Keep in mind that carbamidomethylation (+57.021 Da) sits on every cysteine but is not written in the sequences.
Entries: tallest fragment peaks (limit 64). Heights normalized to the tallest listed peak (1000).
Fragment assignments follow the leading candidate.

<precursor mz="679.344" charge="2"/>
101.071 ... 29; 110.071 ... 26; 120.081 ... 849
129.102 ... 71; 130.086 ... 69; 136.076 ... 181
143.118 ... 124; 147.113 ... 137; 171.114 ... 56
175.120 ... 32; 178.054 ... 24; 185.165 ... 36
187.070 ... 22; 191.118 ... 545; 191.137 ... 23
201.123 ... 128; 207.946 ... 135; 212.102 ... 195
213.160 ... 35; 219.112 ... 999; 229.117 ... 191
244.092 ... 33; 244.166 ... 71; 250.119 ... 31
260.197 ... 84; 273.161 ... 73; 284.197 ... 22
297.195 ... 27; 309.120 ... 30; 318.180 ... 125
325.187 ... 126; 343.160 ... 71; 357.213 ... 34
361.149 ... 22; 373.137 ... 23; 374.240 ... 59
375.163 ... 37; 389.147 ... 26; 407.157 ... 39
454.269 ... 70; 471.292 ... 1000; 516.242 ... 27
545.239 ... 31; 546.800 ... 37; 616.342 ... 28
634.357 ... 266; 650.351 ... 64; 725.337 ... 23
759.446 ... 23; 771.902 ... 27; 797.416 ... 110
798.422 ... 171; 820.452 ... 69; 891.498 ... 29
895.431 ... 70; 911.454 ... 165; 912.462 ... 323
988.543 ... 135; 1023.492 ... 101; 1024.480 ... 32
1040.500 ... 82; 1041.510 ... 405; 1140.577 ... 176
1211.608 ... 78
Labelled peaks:
y1: 147.113
y2: 260.197
y3: 374.240
y4: 471.292
y5: 634.357
y6: 797.416
y7: 911.454
y8: 1040.500
b2: 219.112
b3: 318.180
y1-H2O: 129.102
y1-NH3: 130.086
y3-NH3: 357.213
y4-NH3: 454.269
a2: 191.118
internal-AV-CO: 143.118
internal-AV: 171.114
internal-VE-CO: 201.123
internal-PN: 212.102
internal-VE: 229.117
internal-EN: 244.092
internal-PNI: 325.187
internal-VEN: 343.160
internal-YPN: 375.163
internal-ENY-H2O: 389.147
internal-ENY: 407.157
immonium F: 120.081
immonium Y: 136.076
Match: FAVENYYPNIK, firm
Modifications: none
Formula: C65H92N14O18
Calculated monoisotopic mass: 1356.6714 Da
Backbone bonds with an ion: 9 of 10
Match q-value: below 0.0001
Precursor neutral mass: 1356.673 Da

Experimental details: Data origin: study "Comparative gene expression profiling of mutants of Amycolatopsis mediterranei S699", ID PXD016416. Sample organism: Amycolatopsis mediterranei S699. Conditions of this sample: material: cells. The peptides come from proteins digested with trypsin. The peptides were measured on Q Exactive.